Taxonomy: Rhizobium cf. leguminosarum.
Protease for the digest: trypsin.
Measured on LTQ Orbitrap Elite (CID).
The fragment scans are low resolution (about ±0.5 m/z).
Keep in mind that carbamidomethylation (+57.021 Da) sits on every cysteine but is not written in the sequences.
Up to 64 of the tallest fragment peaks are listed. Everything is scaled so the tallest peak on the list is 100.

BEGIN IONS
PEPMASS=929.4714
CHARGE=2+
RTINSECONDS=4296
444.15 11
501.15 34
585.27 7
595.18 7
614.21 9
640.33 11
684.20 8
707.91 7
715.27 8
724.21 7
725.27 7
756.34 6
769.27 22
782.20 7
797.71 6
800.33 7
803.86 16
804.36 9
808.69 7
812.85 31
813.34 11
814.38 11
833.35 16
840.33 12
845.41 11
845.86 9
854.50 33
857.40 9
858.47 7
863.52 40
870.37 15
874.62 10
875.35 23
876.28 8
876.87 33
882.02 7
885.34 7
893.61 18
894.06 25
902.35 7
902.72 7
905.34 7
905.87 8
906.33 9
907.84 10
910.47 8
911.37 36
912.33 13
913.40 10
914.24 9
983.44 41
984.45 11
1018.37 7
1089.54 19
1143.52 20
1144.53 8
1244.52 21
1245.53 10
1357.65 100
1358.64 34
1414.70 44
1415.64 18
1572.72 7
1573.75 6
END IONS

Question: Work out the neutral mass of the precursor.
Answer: From (m/z − 1.00728) × 2 we get 1856.928 Da.

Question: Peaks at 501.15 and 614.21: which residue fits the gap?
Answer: Subtraction gives 113.06, which matches the residue mass of leucine or isoleucine (L/I) (113.08).

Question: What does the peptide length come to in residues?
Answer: 17 residues long.

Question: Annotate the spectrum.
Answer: 444.15 y4, 501.15 y5 +G, 614.21 y6 +L, 715.27 y7 +T, 875.35 y8 +C, 1089.54 y10 +TL, 1572.72 y15, 769.27 b7, 870.37 b8 +T, 983.44 b9 +L, 1143.52 b10 +C, 1244.52 b11 +T, 1357.65 b12 +L, 1414.70 b13 +G, 707.91 b13++, 756.34 b14++ +P, 812.85 b15++ +L, 863.52 b16++ +T, 857.40 y8-H2O, 876.28 y8 isotope, 984.45 b9 isotope, 1144.53 b10 isotope, 1245.53 b11 isotope, 1358.64 b12 isotope, 1415.64 b13 isotope, 1573.75 y15 isotope

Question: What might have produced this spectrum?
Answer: REPEGTVTLCTLGPLTN
Chance of being right: 99%